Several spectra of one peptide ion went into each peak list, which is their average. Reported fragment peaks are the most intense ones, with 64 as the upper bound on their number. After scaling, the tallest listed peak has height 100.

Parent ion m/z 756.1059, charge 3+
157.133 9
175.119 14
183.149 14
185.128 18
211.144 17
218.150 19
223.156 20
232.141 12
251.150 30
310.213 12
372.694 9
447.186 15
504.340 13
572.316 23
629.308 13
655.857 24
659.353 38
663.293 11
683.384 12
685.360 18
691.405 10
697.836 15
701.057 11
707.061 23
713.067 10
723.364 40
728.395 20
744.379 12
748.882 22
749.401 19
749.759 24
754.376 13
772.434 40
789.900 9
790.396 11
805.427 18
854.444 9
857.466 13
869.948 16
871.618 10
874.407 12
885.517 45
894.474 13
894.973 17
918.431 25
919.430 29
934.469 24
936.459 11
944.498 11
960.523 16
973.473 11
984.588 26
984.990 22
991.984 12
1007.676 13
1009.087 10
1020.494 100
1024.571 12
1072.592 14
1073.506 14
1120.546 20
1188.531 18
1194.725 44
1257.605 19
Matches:
1. HLLQHDLSKPLVLLSPQATR	almost certain, 99%
Elemental formula: C102H172N30O28 | Calculated monoisotopic mass: 2265.2957 Da | Cleavages seen: 11 of 19
Annotated peaks:
885.517	y8
1194.725	y11
772.434	y7
659.353	y6
251.150	b2
984.588	y9
572.316	y5
223.156	a2
1072.592	b9
175.119	y1
857.466	b7
744.379	b6
310.213	int. PLV
944.498	b8
691.405	b12(2+)
372.694	b6(2+)

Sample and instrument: The sample originates from Escherichia coli. Peptide fragmentation: HCD.